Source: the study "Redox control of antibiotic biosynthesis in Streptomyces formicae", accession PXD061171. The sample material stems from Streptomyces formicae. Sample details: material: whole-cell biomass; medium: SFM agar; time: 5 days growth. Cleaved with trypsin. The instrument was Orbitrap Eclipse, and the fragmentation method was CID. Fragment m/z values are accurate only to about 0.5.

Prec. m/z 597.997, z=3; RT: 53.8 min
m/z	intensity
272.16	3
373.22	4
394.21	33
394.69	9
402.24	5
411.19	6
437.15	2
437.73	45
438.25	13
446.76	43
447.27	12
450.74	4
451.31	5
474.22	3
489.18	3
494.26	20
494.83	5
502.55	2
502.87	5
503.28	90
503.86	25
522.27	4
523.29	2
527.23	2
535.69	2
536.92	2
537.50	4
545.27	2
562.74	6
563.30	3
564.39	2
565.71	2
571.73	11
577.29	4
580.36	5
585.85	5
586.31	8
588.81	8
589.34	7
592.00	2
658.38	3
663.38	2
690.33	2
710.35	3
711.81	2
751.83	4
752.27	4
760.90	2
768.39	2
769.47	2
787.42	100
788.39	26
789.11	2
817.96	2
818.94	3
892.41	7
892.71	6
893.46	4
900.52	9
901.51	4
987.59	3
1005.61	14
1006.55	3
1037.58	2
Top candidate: (tmtpro)-GTTVGTAIPSETTPR
Confidence in the match: 99%
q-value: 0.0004; Protein's organism: Streptomyces formicae; Observed mass: 1790.969 Da; Residues whose order the peaks leave open: G1-V4, G5-A7, S10-E11, P14-R15
Ions assigned:
272.16	3	y2+
373.22	4	y3+
394.21	33	y7++
394.69	9	unassigned
402.24	5	unassigned
411.19	6	unassigned
437.15	2	unassigned
437.73	45	b7-H2O++
438.25	13	unassigned
446.76	43	b7++
447.27	12	unassigned
450.74	4	y8++
451.31	5	unassigned
474.22	3	y4+
489.18	3	unassigned
494.26	20	b8-H2O++
494.83	5	unassigned
502.55	2	unassigned
502.87	5	unassigned
503.28	90	b8++
503.86	25	unassigned
522.27	4	unassigned
523.29	2	unassigned
527.23	2	unassigned
535.69	2	unassigned
536.92	2	unassigned
537.50	4	unassigned
545.27	2	unassigned
562.74	6	unassigned
563.30	3	unassigned
564.39	2	unassigned
565.71	2	unassigned
571.73	11	unassigned
577.29	4	unassigned
580.36	5	unassigned
585.85	5	unassigned
586.31	8	unassigned
588.81	8	unassigned
589.34	7	unassigned
592.00	2	unassigned
658.38	3	unassigned
663.38	2	b4+
690.33	2	y6+
710.35	3	unassigned
711.81	2	unassigned
751.83	4	unassigned
752.27	4	unassigned
760.90	2	b13++
768.39	2	unassigned
769.47	2	unassigned
787.42	100	y7+
788.39	26	y7+ isotope
789.11	2	unassigned
817.96	2	unassigned
818.94	3	unassigned
892.41	7	unassigned
892.71	6	unassigned
893.46	4	unassigned
900.52	9	y8+
901.51	4	y8+ isotope
987.59	3	b8-H2O+
1005.61	14	b8+
1006.55	3	b8+ isotope
1037.58	2	unassigned